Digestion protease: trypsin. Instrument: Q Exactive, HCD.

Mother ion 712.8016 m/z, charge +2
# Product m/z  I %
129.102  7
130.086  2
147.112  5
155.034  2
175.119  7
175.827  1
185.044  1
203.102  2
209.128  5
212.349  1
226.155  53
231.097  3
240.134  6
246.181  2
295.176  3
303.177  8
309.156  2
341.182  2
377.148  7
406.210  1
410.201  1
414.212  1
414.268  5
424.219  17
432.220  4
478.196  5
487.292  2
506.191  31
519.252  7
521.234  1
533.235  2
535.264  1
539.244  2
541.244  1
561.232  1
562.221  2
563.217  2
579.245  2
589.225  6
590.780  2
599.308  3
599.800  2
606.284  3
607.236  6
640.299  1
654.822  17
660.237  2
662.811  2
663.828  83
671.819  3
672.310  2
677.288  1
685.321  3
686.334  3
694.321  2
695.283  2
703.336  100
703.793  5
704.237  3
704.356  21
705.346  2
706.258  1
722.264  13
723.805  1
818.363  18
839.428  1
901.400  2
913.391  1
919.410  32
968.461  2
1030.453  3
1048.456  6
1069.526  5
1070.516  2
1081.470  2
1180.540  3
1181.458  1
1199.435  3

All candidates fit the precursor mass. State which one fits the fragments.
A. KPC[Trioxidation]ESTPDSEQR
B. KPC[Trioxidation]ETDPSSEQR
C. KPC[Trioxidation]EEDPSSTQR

B fits best.

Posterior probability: 90%
Explained peaks: 703.336 = y6; 226.155 = b2; 919.410 = y8; 506.191 = b4; 818.363 = y7; 722.264 = b6; 303.177 = y2; 519.252 = y4; 377.148 = b3; 175.119 = y1; 607.236 = b5; 1048.456 = y9; 589.225 = b5-H2O; 209.128 = b2-NH3; 478.196 = a4; 703.793 = precursor-H2O(2+); 432.220 = y3; 685.321 = y6-H2O; 606.284 = y5; 231.097 = int ET; 579.245 = a5; 203.102 = int ET-CO; 901.400 = y8-H2O; 414.212 = y3-H2O